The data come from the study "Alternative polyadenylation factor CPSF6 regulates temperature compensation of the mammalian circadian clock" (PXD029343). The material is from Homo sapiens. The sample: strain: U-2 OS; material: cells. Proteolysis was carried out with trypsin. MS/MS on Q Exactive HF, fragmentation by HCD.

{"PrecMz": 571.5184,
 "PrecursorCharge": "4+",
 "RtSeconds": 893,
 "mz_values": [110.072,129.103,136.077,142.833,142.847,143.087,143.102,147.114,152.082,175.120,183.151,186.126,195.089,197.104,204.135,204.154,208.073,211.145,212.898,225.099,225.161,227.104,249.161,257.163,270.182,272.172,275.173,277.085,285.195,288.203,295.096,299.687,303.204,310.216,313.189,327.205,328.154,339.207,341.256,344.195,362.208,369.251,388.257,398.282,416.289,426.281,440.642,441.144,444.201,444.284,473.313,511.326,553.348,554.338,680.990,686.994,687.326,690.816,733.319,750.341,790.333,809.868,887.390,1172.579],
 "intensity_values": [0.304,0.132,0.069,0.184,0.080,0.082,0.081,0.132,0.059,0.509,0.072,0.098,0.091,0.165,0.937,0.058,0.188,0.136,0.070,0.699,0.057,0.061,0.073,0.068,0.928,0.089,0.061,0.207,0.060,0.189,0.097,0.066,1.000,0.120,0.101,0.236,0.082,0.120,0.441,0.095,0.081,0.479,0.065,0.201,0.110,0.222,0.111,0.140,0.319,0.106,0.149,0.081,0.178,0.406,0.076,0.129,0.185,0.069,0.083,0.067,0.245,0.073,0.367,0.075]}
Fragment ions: y1+ (175.120), y7+ (733.319), y8+ (790.333), y9+ (887.390), y9++ (444.201), y14++ (690.816), y16++ (809.868), y20+++ (686.994), b2+ (225.099), y15-H2O++ (750.341), a2+ (197.104), int PET (328.154), imm H (110.072), y20+++ 13C (687.326)
Proposed sequence: SHPETLTHTASPHPGGAEEGDR - probable
Molecular formula: C94H143N31O36
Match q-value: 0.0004
Protein match: Ankyrin repeat and SAM domain-containing protein 1A (ANKS1A, Q92625)
Location: 579-600
Protein's organism: Homo sapiens
Observed mass: 2282.044 Da